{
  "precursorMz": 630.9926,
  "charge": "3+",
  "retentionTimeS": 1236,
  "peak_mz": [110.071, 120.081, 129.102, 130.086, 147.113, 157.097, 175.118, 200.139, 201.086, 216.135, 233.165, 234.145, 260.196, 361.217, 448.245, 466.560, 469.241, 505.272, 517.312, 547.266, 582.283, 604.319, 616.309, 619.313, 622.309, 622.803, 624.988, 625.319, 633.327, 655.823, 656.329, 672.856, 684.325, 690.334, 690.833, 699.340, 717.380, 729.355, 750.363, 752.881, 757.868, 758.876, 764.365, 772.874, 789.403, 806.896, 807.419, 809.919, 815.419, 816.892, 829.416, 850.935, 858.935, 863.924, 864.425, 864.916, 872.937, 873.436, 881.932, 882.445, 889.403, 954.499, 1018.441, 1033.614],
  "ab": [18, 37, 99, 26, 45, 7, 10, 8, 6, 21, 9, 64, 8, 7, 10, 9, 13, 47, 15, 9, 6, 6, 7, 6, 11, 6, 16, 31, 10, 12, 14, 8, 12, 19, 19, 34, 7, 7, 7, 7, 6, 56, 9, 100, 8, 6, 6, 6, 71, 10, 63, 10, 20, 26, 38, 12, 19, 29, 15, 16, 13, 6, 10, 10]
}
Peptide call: FNREHPRPFESFISK
Probability correct: 99%
Molecular formula: C87H127N25O23
Organism: Akkermansia muciniphila
Measured neutral mass: 1889.956 Da
Order not fixed by the main ion series: F1-E4, P6-R7, P8-E10
Ion assignments: {"110.071": "Imm-H", "120.081": "Imm-F", "129.102": "y1-18", "130.086": "y1-17", "147.113": "y1", "216.135": "y2-18", "234.145": "y2", "469.241": "b7(2+)", "547.266": "b4", "624.988": "prec-18(3+)", "625.319": "prec-17(3+)", "655.823": "b10(2+)", "656.329": "a5", "672.856": "y11(2+)", "684.325": "b5", "690.334": "b11-18(2+)", "690.833": "b11-17(2+)", "699.340": "b11(2+)", "764.365": "b12-17(2+)", "772.874": "b12(2+)", "829.416": "b13(2+)", "863.924": "b14-18(2+)", "864.425": "b14-17(2+)", "872.937": "b14(2+)", "873.436": "b14(2+) 13C", "954.499": "y8"}

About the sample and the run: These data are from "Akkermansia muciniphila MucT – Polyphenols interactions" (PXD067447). The sample was prepared from Akkermansia muciniphila ATCC BAA-835. Experimental condition: strain: MucT (ATCC BAA-835); material: cells; medium: basal medium; treatment: vehicle control; time: 12 h. For digestion, trypsin was used. Mass spectrometer Orbitrap Exploris 480, fragmentation HCD.